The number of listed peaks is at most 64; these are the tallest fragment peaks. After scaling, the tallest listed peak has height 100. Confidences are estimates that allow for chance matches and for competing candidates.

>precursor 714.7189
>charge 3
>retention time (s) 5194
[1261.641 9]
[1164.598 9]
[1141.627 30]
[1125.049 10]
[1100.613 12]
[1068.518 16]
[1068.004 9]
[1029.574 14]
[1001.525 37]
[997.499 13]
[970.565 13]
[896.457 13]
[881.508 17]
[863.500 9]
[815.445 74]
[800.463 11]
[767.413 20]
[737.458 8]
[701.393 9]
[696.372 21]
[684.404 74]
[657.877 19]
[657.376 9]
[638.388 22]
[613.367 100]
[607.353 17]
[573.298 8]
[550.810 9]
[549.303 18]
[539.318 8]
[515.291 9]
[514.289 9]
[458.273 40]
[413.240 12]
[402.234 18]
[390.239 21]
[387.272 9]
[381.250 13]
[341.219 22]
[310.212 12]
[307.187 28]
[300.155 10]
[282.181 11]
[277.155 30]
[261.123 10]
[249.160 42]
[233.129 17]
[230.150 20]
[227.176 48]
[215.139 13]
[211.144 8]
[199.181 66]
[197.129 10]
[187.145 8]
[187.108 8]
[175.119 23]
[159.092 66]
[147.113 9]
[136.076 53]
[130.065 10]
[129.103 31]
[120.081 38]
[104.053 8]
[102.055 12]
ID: KEPLAVVGSPYWMAPEVLR [99%]
Calculated monoisotopic mass: 2141.1343 Da | Backbone bonds with an ion: 11 of 18 | Protein's organism: Homo sapiens
Fragment annotation: immonium E (102.055), immonium M (104.053), immonium Y (136.076), immonium W (159.092), y1 (175.119), int(PL) (211.144), a2 (230.150), int(PY-CO) (233.129), int(PY) (261.123), int(PLA) (282.181), y5^2 (307.187), int(PLAV) (381.250), y3 (387.272), b5 (539.318), y5 (613.367), b6 (638.388), y6 (684.404), b7 (737.458), y7 (815.445), b9-H2O (863.500), b9 (881.508), y8 (1001.525), b11 (1141.627), y9 (1164.598), y10 (1261.641)

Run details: Taxon: Homo sapiens. Sample conditions: material: kidney tissue; method: LC-MS/MS, Q Exactive HF. Cleaved with trypsin. Fragmentation mode: HCD.